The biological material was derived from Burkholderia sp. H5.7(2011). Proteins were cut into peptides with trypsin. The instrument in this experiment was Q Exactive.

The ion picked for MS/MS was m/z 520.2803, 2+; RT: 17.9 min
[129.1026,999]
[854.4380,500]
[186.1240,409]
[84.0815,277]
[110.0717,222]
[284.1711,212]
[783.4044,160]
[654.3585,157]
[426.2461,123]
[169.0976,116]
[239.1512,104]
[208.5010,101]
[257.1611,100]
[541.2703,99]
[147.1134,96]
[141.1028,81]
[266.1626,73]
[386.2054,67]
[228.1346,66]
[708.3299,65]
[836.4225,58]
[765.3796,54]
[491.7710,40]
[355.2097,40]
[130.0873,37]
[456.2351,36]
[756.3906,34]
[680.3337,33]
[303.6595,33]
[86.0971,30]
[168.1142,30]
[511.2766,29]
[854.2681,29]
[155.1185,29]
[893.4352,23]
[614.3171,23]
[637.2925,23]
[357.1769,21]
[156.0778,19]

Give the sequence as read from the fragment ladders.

For the precursor at m/z 520.2803 in charge state 2+, the neutral mass is 1038.546 Da.

The y ladder begins at 19.018 (water plus a proton) and is read from the C-terminus:
y1 147.1134: +128.0956 = K
y2 284.1711: +137.0577 = H
y3 355.2097: +71.0386 = A
y4 426.2461: +71.0364 = A
y5 541.2703: +115.0242 = D
y6 654.3585: +113.0882 = L/I
y7 783.4044: +129.0459 = E
y8 854.4380: +71.0336 = A
End of the y ladder to MH+: 185.12 = perhaps G + K (order unknown)

Starting from a proton (1.007), the b series reads from the N-terminus:
b2 186.1240: +185.1167 = perhaps G + K (order unknown)
b3 257.1611: +71.0371 = A
b4 386.2054: +129.0443 = E
b6 614.3171: +228.1117 = perhaps D + L/I, or E + V, or M + P (order unknown)
b8 756.3906: +142.0735 = a mass that would fit A + A
(MH+ - H2O) less the final b ion: 265.15 = perhaps H + K (order unknown)

So far the sequence reads <gap 185.1167>AELDAAHK, with masses in place of the unread parts. L is written for L/I.

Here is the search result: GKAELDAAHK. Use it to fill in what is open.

- GK: calculated 185.116, observed 185.1167
Calculated mass 1038.546 Da; observed 1038.546 Da.

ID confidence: firm, 99%
Fragment ions: 147.1134 y1 | 284.1711 y2 | 355.2097 y3 | 426.2461 y4 | 541.2703 y5 | 654.3585 y6 | 783.4044 y7 | 854.4380 y8 | 491.7710 y9²⁺ | 186.1240 b2 | 257.1611 b3 | 386.2054 b4 | 614.3171 b6 | 756.3906 b8 | 129.1026 y1-H2O | 130.0873 y1-NH3 | 266.1626 y2-H2O | 836.4225 y8-H2O | 168.1142 b2-H2O | 169.0976 b2-NH3 | 239.1512 b3-H2O | 511.2766 prec-H2O²⁺ | 84.0815 immonium K-NH3 | 86.0971 immonium L/I | 110.0717 immonium H